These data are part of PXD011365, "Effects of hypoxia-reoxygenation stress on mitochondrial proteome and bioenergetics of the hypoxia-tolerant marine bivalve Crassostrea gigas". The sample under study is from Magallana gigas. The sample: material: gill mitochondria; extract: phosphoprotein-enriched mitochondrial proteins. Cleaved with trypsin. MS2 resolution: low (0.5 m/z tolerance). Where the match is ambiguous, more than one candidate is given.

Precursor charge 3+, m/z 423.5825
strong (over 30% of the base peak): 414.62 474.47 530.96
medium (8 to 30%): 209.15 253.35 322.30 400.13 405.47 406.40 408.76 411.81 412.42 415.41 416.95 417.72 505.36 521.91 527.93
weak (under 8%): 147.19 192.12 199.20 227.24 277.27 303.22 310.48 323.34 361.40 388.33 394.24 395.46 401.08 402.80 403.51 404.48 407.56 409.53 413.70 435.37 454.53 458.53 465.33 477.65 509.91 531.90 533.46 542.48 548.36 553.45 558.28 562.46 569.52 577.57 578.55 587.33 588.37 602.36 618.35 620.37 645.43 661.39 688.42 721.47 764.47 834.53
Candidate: AHIILTDTTKR 0.99
PTMs: none
Formula: C55H97N17O17
Calculated mass: 1267.7248 Da
Mass error: +0.7 ppm
Explained intensity: 45%
Backbone bonds with an ion: 8 of 10
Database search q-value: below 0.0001
Precursor neutral mass: 1267.726 Da
Order taken from the database: K10-R11
Annotation:
mz,ion
303.22,y2 +KR
505.36,y4 +TT
253.35,y4^2
620.37,y5 +D
721.47,y6 +T
361.40,y6^2
834.53,y7 +L
474.47,y8^2 +I
530.96,y9^2 +I
400.13,y10^3 +H
209.15,b2 +AH
322.30,b3 +I
435.37,b4 +I
548.36,b5 +L
764.47,b7 +TD
408.76,y7-H2O^2
521.91,y9-H2O^2